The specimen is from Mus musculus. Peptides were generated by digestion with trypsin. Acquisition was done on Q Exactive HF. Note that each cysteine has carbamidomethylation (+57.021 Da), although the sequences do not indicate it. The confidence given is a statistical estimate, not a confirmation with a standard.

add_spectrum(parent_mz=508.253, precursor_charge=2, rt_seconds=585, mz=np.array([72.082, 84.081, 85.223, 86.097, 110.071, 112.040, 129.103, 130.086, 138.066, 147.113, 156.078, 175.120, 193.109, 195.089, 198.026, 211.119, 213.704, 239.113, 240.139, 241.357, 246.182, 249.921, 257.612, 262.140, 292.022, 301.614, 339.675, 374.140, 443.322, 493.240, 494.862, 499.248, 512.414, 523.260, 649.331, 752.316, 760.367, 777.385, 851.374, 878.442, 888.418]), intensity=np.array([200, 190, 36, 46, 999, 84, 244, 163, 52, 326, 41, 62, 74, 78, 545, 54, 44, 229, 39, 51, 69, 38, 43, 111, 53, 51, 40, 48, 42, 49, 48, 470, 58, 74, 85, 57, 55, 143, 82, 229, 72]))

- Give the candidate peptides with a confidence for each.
  1. HTQGVCSVK	almost certain

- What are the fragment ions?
  - 72.082: Imm-V
- 84.081: Imm-K-NH3
- 110.071: Imm-H
- 129.103: y1-H2O
- 130.086: y1-NH3
- 147.113: y1
- 211.119: a2
- 239.113: b2
- 246.182: y2
- 262.140: b5++
- 493.240: y4
- 499.248: precursor-H2O++
- 523.260: b5
- 649.331: y6
- 752.316: b7-H2O
- 760.367: y7-NH3
- 777.385: y7
- 851.374: b8-H2O
- 878.442: y8

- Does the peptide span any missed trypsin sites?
  No missed sites.